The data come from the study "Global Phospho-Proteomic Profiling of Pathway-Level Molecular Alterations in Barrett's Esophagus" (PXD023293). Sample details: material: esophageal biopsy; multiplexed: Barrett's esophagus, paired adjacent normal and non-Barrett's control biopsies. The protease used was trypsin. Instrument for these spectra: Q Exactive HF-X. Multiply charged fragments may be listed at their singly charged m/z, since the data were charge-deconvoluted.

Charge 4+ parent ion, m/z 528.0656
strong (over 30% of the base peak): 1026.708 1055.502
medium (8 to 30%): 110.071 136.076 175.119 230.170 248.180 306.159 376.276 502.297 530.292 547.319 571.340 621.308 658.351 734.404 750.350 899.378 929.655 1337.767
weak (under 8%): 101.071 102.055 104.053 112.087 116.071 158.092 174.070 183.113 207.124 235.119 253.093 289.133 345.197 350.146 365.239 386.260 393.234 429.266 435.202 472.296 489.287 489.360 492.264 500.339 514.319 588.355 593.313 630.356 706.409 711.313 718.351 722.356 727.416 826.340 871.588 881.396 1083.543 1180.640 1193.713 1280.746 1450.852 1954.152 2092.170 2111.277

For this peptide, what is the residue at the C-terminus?
Lysine (K)

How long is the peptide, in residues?
Length: 13 residues.

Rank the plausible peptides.
  [TMT6plex]-VGQGYPHDPPK[TMT6plex]VK[TMT6plex]: 0.99

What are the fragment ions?
mz,ion
376.276,y1
929.655,y4
1026.708,y5
386.260,b2
514.319,b3
571.340,b4
734.404,b5
1083.543,b8
706.409,a5
350.146,internal-PHD
101.071,imm(Q)
110.071,imm(H)
136.076,imm(Y)
230.170,whole tag